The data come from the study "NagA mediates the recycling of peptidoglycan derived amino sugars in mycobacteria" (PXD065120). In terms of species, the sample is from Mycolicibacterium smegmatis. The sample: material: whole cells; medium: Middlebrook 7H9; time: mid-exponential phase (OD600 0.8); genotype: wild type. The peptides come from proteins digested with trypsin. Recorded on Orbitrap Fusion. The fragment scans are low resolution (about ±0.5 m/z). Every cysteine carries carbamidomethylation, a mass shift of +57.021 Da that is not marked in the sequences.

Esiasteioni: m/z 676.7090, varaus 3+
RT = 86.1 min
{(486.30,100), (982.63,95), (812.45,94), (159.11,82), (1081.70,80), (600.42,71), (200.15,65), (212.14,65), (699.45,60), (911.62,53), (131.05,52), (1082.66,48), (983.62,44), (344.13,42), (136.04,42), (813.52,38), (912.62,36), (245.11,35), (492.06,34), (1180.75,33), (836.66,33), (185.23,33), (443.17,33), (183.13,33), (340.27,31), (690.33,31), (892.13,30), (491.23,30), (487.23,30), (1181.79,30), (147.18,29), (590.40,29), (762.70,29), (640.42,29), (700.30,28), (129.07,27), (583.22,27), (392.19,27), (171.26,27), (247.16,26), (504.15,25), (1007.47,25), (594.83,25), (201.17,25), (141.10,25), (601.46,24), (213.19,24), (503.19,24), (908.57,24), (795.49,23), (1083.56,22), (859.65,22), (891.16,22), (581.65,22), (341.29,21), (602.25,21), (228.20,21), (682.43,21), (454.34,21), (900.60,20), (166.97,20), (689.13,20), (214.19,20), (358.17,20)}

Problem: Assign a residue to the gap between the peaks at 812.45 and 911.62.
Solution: A gap of 99.17 fits valine (V), residue mass 99.07.

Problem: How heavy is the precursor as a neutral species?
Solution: Evaluating 3 × (m/z − 1.00728) gives 2027.105 Da.

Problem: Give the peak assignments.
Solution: 147.18 [y1 +K]; 486.30 [y4 +PNK]; 600.42 [y5 +N]; 699.45 [y6 +V]; 812.45 [y7 +L]; 911.62 [y8 +V]; 982.63 [y9 +A]; 492.06 [y9^2]; 1081.70 [y10 +V]; 1180.75 [y11 +V]; 640.42 [y12^2 +V]; 762.70 [y14^2 +DE]; 159.11 [b2 +AS]; 358.17 [b4 +AQ]; 682.43 [y6-NH3]; 795.49 [y7-NH3]; 891.16 [y16-H2O^2]; 141.10 [b2-H2O]; 212.14 [b3-H2O]; 131.05 [a2]; 601.46 [y5 iso1]; 700.30 [y6 iso1]; 813.52 [y7 iso1]; 912.62 [y8 iso1]; 983.62 [y9 iso1]; 1082.66 [y10 iso1]; 1181.79 [y11 iso1]

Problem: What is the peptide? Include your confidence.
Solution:
- ASAQFDEVVVAVLVNPNKK: 0.99

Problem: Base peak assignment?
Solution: At m/z 486.30 the ion is y4, which denotes the last 4 residues (PNKK), charge 1+.

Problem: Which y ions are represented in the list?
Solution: y1, y4, y5, y6, y7, y8, y9, y10, y11, y12 and y14.

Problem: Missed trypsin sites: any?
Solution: 1, located after K18.